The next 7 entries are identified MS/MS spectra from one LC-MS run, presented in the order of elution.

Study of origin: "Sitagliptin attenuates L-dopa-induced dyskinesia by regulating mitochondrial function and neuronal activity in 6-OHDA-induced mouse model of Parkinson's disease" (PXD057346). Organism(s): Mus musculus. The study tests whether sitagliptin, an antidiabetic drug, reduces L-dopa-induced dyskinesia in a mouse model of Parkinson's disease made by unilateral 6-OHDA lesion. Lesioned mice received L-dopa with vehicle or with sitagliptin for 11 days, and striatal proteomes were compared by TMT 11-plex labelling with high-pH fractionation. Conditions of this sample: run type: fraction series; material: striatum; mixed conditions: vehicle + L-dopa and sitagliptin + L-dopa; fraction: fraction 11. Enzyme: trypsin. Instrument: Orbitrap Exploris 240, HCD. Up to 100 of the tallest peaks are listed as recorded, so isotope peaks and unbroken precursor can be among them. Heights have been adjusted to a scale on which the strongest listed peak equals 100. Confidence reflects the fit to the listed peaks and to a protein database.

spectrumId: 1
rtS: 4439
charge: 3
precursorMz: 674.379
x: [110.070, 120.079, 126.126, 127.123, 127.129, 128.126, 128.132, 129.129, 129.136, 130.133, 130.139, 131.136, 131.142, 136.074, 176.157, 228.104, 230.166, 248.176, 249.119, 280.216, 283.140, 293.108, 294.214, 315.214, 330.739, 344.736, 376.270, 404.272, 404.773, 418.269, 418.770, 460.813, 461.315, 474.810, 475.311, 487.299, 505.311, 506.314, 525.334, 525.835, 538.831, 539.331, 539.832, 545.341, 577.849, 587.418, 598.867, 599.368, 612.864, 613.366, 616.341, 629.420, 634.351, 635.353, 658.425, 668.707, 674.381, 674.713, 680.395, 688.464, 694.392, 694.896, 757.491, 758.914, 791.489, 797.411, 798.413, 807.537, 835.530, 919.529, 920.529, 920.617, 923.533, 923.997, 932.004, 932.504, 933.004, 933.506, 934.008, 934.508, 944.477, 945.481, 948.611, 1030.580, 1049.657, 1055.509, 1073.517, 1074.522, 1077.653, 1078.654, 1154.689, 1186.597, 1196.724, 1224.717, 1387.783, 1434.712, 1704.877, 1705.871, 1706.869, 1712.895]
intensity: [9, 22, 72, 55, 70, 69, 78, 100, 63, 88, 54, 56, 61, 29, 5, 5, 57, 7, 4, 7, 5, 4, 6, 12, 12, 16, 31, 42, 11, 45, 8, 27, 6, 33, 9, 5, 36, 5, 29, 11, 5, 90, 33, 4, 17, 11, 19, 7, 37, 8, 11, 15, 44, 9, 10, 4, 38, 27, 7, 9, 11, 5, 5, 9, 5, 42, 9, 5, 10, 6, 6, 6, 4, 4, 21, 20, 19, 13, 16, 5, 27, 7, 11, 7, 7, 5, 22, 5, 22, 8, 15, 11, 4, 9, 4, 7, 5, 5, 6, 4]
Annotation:
| m/z | ion |
|---|---|
| 376.270 | y1 +K(+229.16) |
| 505.311 | y2 +E |
| 634.351 | y3 +E |
| 797.411 | y4 +Y |
| 944.477 | y5 +F |
| 1073.517 | y6 +E |
| 1186.597 | y7 +L |
| 1434.712 | y9 +TF |
| 587.418 | b1 +(+229.16)-K(+229.16) |
| 294.214 | b1^2 |
| 688.464 | b2 +T |
| 344.736 | b2^2 |
| 835.530 | b3 +F |
| 418.269 | b3^2 |
| 948.611 | b4 +L |
| 474.810 | b4^2 |
| 1077.653 | b5 +E |
| 539.331 | b5^2 |
| 1224.717 | b6 +F |
| 612.864 | b6^2 |
| 1387.783 | b7 +Y |
| 694.392 | b7^2 |
| 758.914 | b8^2 +E |
| 487.299 | y2-H2O |
| 616.341 | y3-H2O |
| 1055.509 | y6-H2O |
| 807.537 | a3 |
| 920.617 | a4 |
| 1049.657 | a5 |
| 1196.724 | a6 |
| 674.381 | p^3 |
| 249.119 | internal TF |
| 293.108 | internal YE |
| 120.079 | imm F |
| 136.074 | imm Y |
| 230.166 | whole tag |
| 126.126 | tag reporter |
| 127.123 | tag reporter |
| 127.129 | tag reporter |
| 128.126 | tag reporter |
| 128.132 | tag reporter |
| 129.129 | tag reporter |
| 129.136 | tag reporter |
| 130.133 | tag reporter |
| 130.139 | tag reporter |
| 131.136 | tag reporter |
| 131.142 | tag reporter |
| 418.770 | b3^2 iso1 |
| 475.311 | b4^2 iso1 |
| 506.314 | y2 iso1 |
| 539.832 | b5^2 iso1 |
| 613.366 | b6^2 iso1 |
| 635.353 | y3 iso1 |
| 674.713 | p^3 iso1 |
| 694.896 | b7^2 iso1 |
| 798.413 | y4 iso1 |
| 945.481 | y5 iso1 |
| 1074.522 | y6 iso1 |
| 1078.654 | b5 iso1 |
Candidate: (+229.16)-K(+229.16)TFLEFYEEK(+229.16)
Estimated confidence: 99%

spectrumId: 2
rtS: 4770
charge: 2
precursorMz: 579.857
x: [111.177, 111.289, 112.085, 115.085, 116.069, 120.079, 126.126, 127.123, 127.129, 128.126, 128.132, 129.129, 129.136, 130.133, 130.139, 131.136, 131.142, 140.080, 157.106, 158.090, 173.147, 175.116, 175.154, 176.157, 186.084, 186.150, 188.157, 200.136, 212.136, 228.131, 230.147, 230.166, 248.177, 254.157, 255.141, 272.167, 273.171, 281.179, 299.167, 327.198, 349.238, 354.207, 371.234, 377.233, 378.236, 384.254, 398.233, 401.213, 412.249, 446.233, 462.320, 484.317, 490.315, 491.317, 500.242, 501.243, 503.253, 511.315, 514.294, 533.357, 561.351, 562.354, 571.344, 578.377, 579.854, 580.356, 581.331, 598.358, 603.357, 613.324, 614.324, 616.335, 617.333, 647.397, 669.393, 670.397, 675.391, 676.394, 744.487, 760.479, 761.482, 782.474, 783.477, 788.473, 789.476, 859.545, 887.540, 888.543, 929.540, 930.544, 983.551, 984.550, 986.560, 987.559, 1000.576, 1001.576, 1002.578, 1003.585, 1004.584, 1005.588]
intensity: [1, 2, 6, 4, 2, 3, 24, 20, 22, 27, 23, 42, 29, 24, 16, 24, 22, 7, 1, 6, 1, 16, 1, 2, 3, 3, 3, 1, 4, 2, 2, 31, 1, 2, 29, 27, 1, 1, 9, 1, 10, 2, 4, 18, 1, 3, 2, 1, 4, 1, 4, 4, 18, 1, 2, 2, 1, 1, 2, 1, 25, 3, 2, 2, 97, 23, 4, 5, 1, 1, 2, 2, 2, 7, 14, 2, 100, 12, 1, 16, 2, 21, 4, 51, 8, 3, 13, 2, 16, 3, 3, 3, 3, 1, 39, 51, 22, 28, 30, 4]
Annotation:
| m/z | ion |
|---|---|
| 175.116 | y1 +R |
| 272.167 | y2 +P |
| 371.234 | y3 +V |
| 484.317 | y4 +L |
| 598.358 | y5 +N |
| 669.393 | y6 +A |
| 782.474 | y7 +L |
| 377.233 | b1 +(+229.16)-F |
| 490.315 | b2 +L |
| 561.351 | b3 +A |
| 675.391 | b4 +N |
| 788.473 | b5 +L |
| 887.540 | b6 +V |
| 157.106 | y1-H2O |
| 158.090 | y1-NH3 |
| 254.157 | y2-H2O |
| 255.141 | y2-NH3 |
| 354.207 | y3-NH3 |
| 349.238 | a1 |
| 462.320 | a2 |
| 533.357 | a3 |
| 647.397 | a4 |
| 760.479 | a5 |
| 859.545 | a6 |
| 571.344 | p-NH3^2 |
| 579.854 | p^2 |
| 186.084 | internal AN |
| 200.136 | internal NL-CO |
| 228.131 | internal NL |
| 299.167 | internal LAN |
| 327.198 | internal NLV |
| 398.233 | internal ANLV |
| 412.249 | internal LANL |
| 112.085 | imm R-NH3 |
| 120.079 | imm F |
| 230.166 | whole tag |
| 126.126 | tag reporter |
| 127.123 | tag reporter |
| 127.129 | tag reporter |
| 128.126 | tag reporter |
| 128.132 | tag reporter |
| 129.129 | tag reporter |
| 129.136 | tag reporter |
| 130.133 | tag reporter |
| 130.139 | tag reporter |
| 131.136 | tag reporter |
| 131.142 | tag reporter |
| 273.171 | y2 iso1 |
| 378.236 | b1 iso1 |
| 491.317 | b2 iso1 |
| 562.354 | b3 iso1 |
| 580.356 | p^2 iso1 |
| 670.397 | y6 iso1 |
| 676.394 | b4 iso1 |
| 761.482 | a5 iso1 |
| 783.477 | y7 iso1 |
| 789.476 | b5 iso1 |
| 888.543 | b6 iso1 |
Candidate: (+229.16)-FLANLVPR
Estimated confidence: 99%

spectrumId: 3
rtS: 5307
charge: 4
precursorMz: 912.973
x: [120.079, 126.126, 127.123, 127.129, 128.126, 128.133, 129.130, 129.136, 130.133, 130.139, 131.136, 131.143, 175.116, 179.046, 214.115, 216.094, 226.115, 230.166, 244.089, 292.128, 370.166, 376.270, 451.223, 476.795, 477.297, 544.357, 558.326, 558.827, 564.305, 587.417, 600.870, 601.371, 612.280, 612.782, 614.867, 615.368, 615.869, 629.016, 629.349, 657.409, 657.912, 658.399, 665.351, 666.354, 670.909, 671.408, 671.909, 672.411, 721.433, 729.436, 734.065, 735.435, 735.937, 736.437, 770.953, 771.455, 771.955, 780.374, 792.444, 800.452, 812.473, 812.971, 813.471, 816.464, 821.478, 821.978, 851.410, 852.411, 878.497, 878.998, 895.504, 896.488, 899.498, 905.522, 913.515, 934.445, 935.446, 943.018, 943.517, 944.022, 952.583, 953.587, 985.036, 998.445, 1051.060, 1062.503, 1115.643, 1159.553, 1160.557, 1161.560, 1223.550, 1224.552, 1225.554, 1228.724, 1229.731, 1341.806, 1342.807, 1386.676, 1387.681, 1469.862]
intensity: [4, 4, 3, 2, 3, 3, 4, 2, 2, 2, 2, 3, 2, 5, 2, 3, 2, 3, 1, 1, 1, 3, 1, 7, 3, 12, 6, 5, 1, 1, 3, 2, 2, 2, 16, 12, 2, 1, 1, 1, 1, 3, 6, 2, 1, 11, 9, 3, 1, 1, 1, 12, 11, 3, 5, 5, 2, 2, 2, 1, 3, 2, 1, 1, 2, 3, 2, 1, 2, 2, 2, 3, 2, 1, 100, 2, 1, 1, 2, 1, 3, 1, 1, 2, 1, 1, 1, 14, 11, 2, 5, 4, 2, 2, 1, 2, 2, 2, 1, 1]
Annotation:
| m/z | ion |
|---|---|
| 175.116 | y1 +R |
| 451.223 | y3 +FE |
| 226.115 | y3^2 |
| 564.305 | y4 +L |
| 665.351 | y5 +T |
| 780.374 | y6 +D |
| 851.410 | y7 +A |
| 998.445 | y8 +M(+15.99) |
| 1223.550 | y10 +PQ |
| 612.280 | y10^2 |
| 587.417 | b1 +(+229.16)-K(+229.16) |
| 952.583 | b4 +HLD |
| 476.795 | b4^2 |
| 1115.643 | b5 +Y |
| 558.326 | b5^2 |
| 1228.724 | b6 +L |
| 614.867 | b6^2 |
| 1341.806 | b7 +I |
| 671.408 | b7^2 |
| 1469.862 | b8 +Q |
| 735.435 | b8^2 |
| 770.953 | b9^2 +A |
| 821.478 | b10^2 +T |
| 878.497 | b11^2 +N |
| 943.018 | b12^2 +E |
| 629.016 | b12^3 |
| 934.445 | y8-CH4SO |
| 1062.503 | y9-CH4SO |
| 1159.553 | y10-CH4SO |
| 1386.676 | y12-CH4SO |
| 812.473 | b10-H2O^2 |
| 985.036 | b13-NH3^2 |
| 214.115 | internal NV |
| 216.094 | internal TN |
| 244.089 | internal NE |
| 120.079 | imm F |
| 230.166 | whole tag |
| 126.126 | tag reporter |
| 127.123 | tag reporter |
| 127.129 | tag reporter |
| 128.126 | tag reporter |
| 128.133 | tag reporter |
| 129.130 | tag reporter |
| 129.136 | tag reporter |
| 130.133 | tag reporter |
| 130.139 | tag reporter |
| 131.136 | tag reporter |
| 131.143 | tag reporter |
| 477.297 | b4^2 iso1 |
| 558.827 | b5^2 iso1 |
| 612.782 | y10^2 iso1 |
| 615.368 | b6^2 iso1 |
| 615.869 | b6^2 iso2 |
| 629.349 | b12^3 iso1 |
| 666.354 | y5 iso1 |
| 671.909 | b7^2 iso1 |
| 672.411 | b7^2 iso2 |
| 735.937 | b8^2 iso1 |
| 736.437 | b8^2 iso2 |
| 771.455 | b9^2 iso1 |
| 771.955 | b9^2 iso2 |
| 812.971 | b10-H2O^2 iso1 |
| 813.471 | b10-H2O^2 iso2 |
| 821.978 | b10^2 iso1 |
| 852.411 | y7 iso1 |
| 878.998 | b11^2 iso1 |
| 935.446 | y8-CH4SO iso1 |
| 943.517 | b12^2 iso1 |
| 944.022 | b12^2 iso2 |
| 953.587 | b4 iso1 |
| 1160.557 | y10-CH4SO iso1 |
| 1161.560 | y10-CH4SO iso2 |
| 1224.552 | y10 iso1 |
| 1225.554 | y10 iso2 |
| 1229.731 | b6 iso1 |
| 1342.807 | b7 iso1 |
| 1387.681 | y12-CH4SO iso1 |
Candidate: (+229.16)-K(+229.16)HLDYLIQATNETNVNIPQM(+15.99)ADTLFER
Estimated confidence: 99%

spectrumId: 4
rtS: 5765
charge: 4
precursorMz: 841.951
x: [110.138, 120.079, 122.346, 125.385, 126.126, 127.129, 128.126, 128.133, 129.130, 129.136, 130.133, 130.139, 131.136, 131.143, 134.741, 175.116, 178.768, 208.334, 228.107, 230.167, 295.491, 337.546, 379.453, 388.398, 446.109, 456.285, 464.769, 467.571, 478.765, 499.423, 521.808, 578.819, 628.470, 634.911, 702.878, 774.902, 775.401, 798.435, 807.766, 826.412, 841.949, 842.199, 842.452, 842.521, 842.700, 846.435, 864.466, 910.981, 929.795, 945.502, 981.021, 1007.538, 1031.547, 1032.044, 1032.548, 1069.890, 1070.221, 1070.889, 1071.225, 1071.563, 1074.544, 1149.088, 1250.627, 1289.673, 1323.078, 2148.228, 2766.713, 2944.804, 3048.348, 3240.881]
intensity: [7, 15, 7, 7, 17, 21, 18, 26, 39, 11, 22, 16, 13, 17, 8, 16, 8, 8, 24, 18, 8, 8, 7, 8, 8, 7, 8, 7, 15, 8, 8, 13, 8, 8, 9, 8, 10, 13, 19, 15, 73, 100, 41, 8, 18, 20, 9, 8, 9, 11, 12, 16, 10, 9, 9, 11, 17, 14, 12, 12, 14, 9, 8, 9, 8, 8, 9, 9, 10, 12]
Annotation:
| m/z | ion |
|---|---|
| 175.116 | y1 +R |
| 775.401 | y6 |
| 846.435 | y7 +A |
| 945.502 | y8 +V |
| 1074.544 | y9 +E |
| 981.021 | y16^2 |
| 1031.547 | y17^2 +T |
| 1007.538 | y25^3 |
| 478.765 | b6^2 |
| 578.819 | b8^2 +LS |
| 702.878 | b10^2 +FT |
| 774.902 | b12^2 +GS |
| 826.412 | b5-NH3 |
| 841.949 | p^4 |
| 120.079 | imm F |
| 230.167 | whole tag |
| 126.126 | tag reporter |
| 127.129 | tag reporter |
| 128.126 | tag reporter |
| 128.133 | tag reporter |
| 129.130 | tag reporter |
| 129.136 | tag reporter |
| 130.133 | tag reporter |
| 130.139 | tag reporter |
| 131.136 | tag reporter |
| 131.143 | tag reporter |
| 842.199 | p^4 iso1 |
| 842.452 | p^4 iso2 |
| 842.700 | p^4 iso3 |
| 1032.044 | y17^2 iso1 |
| 1032.548 | y17^2 iso2 |
Candidate: (+229.16)-DERVNLLSFTGSTQVGK(+229.16)EVALMVQER
Estimated confidence: 90%

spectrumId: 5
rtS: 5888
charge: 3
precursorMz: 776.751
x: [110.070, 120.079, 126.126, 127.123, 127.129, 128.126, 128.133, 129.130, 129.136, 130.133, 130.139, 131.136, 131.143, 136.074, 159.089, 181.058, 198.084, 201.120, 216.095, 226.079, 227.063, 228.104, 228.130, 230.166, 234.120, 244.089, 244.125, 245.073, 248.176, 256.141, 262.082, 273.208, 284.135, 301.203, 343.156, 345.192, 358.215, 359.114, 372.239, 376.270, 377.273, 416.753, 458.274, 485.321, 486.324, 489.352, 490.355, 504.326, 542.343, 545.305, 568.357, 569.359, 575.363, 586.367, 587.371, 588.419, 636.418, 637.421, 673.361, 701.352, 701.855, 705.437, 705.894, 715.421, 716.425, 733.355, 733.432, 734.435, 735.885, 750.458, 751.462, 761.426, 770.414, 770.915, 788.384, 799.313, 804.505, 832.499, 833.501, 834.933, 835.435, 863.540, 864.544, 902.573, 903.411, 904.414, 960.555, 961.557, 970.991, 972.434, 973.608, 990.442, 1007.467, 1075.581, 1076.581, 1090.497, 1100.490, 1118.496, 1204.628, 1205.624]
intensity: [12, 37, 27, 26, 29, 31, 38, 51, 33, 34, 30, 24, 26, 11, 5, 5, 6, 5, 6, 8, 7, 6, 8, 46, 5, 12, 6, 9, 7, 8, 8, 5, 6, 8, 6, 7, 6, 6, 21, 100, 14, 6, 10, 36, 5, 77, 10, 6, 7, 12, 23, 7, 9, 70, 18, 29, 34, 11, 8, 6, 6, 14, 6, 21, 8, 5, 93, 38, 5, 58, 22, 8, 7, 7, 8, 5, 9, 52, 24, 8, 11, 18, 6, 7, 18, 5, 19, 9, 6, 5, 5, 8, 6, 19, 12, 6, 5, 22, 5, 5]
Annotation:
| m/z | ion |
|---|---|
| 376.270 | y1 +K(+229.16) |
| 489.352 | y2 +I |
| 636.418 | y3 +F |
| 750.458 | y4 +N |
| 863.540 | y5 +I |
| 301.203 | b1 +(+229.16)-A |
| 372.239 | b2 +A |
| 485.321 | b3 +L |
| 586.367 | b4 +T |
| 733.432 | b5 +F |
| 832.499 | b6 +V |
| 960.555 | b7 +Q |
| 1075.581 | b8 +D |
| 1204.628 | b9 +E |
| 568.357 | b4-H2O |
| 715.421 | b5-H2O |
| 273.208 | a1 |
| 705.437 | a5 |
| 804.505 | a6 |
| 216.095 | internal QD-CO |
| 227.063 | internal DE-H2O |
| 228.130 | internal VQ |
| 244.089 | internal QD |
| 245.073 | internal DE |
| 262.082 | internal NM(+15.99) |
| 343.156 | internal VQD |
| 359.114 | internal DEN |
| 120.079 | imm F |
| 230.166 | whole tag |
| 126.126 | tag reporter |
| 127.123 | tag reporter |
| 127.129 | tag reporter |
| 128.126 | tag reporter |
| 128.133 | tag reporter |
| 129.130 | tag reporter |
| 129.136 | tag reporter |
| 130.133 | tag reporter |
| 130.139 | tag reporter |
| 131.136 | tag reporter |
| 131.143 | tag reporter |
| 377.273 | y1 iso1 |
| 486.324 | b3 iso1 |
| 490.355 | y2 iso1 |
| 569.359 | b4-H2O iso1 |
| 587.371 | b4 iso1 |
| 637.421 | y3 iso1 |
| 716.425 | b5-H2O iso1 |
| 734.435 | b5 iso1 |
| 751.462 | y4 iso1 |
| 833.501 | b6 iso1 |
| 864.544 | y5 iso1 |
| 961.557 | b7 iso1 |
| 1076.581 | b8 iso1 |
| 1205.624 | b9 iso1 |
Candidate: (+229.16)-AALTFVQDENM(+15.99)INFIK(+229.16)
Estimated confidence: 99%

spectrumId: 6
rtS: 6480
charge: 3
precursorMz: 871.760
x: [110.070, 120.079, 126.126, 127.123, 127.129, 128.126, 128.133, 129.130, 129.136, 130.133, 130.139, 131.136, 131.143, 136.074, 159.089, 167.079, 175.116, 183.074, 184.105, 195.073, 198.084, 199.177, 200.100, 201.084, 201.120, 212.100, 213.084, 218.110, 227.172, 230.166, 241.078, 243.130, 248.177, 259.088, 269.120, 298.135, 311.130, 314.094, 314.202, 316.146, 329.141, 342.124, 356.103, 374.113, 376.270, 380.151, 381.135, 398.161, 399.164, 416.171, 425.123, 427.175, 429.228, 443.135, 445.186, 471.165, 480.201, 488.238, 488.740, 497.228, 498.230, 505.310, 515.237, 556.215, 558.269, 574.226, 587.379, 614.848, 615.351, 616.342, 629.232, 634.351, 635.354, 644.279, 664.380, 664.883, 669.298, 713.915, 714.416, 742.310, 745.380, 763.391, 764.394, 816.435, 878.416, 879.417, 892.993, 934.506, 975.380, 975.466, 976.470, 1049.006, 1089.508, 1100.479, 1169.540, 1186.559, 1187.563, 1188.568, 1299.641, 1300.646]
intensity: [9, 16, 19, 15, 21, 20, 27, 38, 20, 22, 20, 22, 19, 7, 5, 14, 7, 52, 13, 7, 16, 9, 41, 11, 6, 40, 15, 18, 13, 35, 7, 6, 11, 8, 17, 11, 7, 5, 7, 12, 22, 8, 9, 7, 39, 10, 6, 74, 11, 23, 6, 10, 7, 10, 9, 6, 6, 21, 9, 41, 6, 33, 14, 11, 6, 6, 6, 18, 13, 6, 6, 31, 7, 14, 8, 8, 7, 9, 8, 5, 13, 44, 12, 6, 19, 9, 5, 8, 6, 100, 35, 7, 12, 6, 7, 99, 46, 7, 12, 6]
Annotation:
| m/z | ion |
|---|---|
| 376.270 | y1 +K(+229.16) |
| 505.310 | y2 +E |
| 634.351 | y3 +E |
| 763.391 | y4 +E |
| 878.416 | y5 +D |
| 975.466 | y6 +P |
| 488.238 | y6^2 |
| 1089.508 | y7 +N |
| 1186.559 | y8 +P |
| 1299.641 | y9 +I |
| 201.084 | b2 +(+42.01)-SA |
| 329.141 | b3 +Q |
| 416.171 | b4 +S |
| 515.237 | b5 +V |
| 644.279 | b6 +E |
| 975.380 | b9 +EDS |
| 616.342 | y3-H2O |
| 745.380 | y4-H2O |
| 1169.540 | y8-NH3 |
| 183.074 | b2-H2O |
| 311.130 | b3-H2O |
| 398.161 | b4-H2O |
| 497.228 | b5-H2O |
| 184.105 | internal PN-CO |
| 199.177 | internal IL-CO |
| 200.100 | internal AQ |
| 201.120 | internal SI |
| 212.100 | internal PN |
| 213.084 | internal PD |
| 227.172 | internal IL |
| 241.078 | internal EE-H2O |
| 259.088 | internal EE |
| 298.135 | internal SVE-H2O |
| 314.202 | internal SIL |
| 316.146 | internal SVE |
| 342.124 | internal PDE |
| 356.103 | internal EED-H2O |
| 374.113 | internal EED |
| 429.228 | internal DSIL |
| 445.186 | internal SVEE |
| 471.165 | internal PDEE |
| 230.166 | whole tag |
| 126.126 | tag reporter |
| 127.123 | tag reporter |
| 127.129 | tag reporter |
| 128.126 | tag reporter |
| 128.133 | tag reporter |
| 129.130 | tag reporter |
| 129.136 | tag reporter |
| 130.133 | tag reporter |
| 130.139 | tag reporter |
| 131.136 | tag reporter |
| 131.143 | tag reporter |
| 399.164 | b4-H2O iso1 |
| 488.740 | y6^2 iso1 |
| 498.230 | b5-H2O iso1 |
| 635.354 | y3 iso1 |
| 764.394 | y4 iso1 |
| 879.417 | y5 iso1 |
| 976.470 | y6 iso1 |
| 1187.563 | y8 iso1 |
| 1188.568 | y8 iso2 |
| 1300.646 | y9 iso1 |
Candidate: (+42.01)-SAQSVEEDSILIIPNPDEEEK(+229.16)
Estimated confidence: 99%

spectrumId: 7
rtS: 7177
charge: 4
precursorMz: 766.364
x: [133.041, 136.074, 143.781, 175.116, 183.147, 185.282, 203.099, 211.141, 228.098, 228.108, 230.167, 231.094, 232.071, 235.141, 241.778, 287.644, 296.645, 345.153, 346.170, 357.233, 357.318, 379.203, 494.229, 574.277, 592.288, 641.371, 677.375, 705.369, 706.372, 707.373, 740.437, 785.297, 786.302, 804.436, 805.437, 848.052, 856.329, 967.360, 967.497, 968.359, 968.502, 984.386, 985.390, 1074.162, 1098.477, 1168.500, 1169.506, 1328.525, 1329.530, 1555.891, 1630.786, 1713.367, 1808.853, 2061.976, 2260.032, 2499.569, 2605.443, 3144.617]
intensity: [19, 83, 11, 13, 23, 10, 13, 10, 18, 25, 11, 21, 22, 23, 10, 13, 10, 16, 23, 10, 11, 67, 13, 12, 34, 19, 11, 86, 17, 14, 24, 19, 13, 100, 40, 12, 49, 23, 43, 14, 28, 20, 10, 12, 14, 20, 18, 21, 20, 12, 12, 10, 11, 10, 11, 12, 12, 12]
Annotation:
| m/z | ion |
|---|---|
| 175.116 | y1 +R |
| 379.203 | y3 +GF |
| 494.229 | y4 +D |
| 785.297 | y6 +C(+57.02)M |
| 856.329 | y7 +A |
| 984.386 | y8 +Q |
| 1168.500 | y10 +AL |
| 1328.525 | y11 +C(+57.02) |
| 592.288 | b4 |
| 705.369 | b5 +I |
| 804.436 | b6 +V |
| 967.497 | b7 +Y |
| 967.360 | y8-NH3 |
| 574.277 | b4-H2O |
| 641.371 | b5-CH4SO |
| 740.437 | b6-CH4SO |
| 677.375 | a5 |
| 183.147 | internal PI-CO |
| 203.099 | internal TE-CO |
| 211.141 | internal PI |
| 231.094 | internal TE |
| 232.071 | internal C(+57.02)A |
| 345.153 | internal IC(+57.02)A |
| 133.041 | imm C(cam) |
| 136.074 | imm Y |
| 230.167 | whole tag |
| 706.372 | b5 iso1 |
| 707.373 | b5 iso2 |
| 786.302 | y6 iso1 |
| 805.437 | b6 iso1 |
| 968.359 | y8-NH3 iso1 |
| 968.502 | b7 iso1 |
| 985.390 | y8 iso1 |
| 1169.506 | y10 iso1 |
| 1329.530 | y11 iso1 |
Candidate: (+229.16)-AM(+15.99)GSIVYVTEIDPIC(+57.02)ALQAC(+57.02)MDGFR
Estimated confidence: 90%